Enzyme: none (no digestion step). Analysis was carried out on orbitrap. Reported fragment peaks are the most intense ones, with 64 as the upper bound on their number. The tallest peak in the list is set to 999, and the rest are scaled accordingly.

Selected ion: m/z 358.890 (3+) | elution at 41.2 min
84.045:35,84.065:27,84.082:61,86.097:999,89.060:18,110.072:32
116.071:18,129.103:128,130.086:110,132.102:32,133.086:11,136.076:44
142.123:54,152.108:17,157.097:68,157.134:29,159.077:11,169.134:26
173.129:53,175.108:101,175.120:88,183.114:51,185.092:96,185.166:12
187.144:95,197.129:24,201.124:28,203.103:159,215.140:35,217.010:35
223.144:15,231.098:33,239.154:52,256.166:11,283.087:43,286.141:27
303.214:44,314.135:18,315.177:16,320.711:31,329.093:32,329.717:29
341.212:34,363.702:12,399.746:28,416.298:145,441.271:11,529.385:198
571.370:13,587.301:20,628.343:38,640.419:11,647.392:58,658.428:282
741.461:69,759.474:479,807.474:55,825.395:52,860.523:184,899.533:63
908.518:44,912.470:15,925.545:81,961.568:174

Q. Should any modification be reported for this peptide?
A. Negative.

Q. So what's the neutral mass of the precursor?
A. First m/z − 1.00728, then × 3: 1073.648 Da.

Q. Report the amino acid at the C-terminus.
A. Arginine, i.e. R.

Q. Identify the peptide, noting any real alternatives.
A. ITTTEIIKR (99%)

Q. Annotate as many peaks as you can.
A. 84.045 imm E-H2O, 84.082 imm K-NH3, 86.097 imm L/I, 175.108 internal TT-CO, 175.120 y1, 185.092 internal TT-H2O, 187.144 a2, 197.129 b2-H2O, 203.103 internal TT, 215.140 b2, 231.098 internal TE, 303.214 y2, 320.711 y5-H2O^2, 329.717 y5^2, 416.298 y3, 529.385 y4, 640.419 y5-H2O, 658.428 y5, 741.461 y6-H2O, 759.474 y6, 860.523 y7, 961.568 y8

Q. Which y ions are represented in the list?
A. y1, y2, y3, y4, y5, y6, y7 and y8.

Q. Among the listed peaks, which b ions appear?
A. b2.